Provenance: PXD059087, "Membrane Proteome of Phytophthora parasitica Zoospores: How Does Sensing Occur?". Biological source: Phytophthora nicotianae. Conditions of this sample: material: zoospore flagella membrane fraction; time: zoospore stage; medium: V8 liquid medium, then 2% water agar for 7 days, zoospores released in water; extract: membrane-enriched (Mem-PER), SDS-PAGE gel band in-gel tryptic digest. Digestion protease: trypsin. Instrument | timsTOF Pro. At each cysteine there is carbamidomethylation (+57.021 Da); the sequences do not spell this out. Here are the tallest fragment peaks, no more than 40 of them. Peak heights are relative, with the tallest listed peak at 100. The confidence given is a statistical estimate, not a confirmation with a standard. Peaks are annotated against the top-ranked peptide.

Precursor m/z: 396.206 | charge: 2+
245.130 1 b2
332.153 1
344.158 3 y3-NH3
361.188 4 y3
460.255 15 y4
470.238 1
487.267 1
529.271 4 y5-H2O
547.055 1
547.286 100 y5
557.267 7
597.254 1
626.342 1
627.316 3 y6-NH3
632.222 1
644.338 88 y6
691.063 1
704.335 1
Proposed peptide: FPSVADR
Confidence in the match: 99%
Modifications: none
Precursor neutral mass: 790.397 Da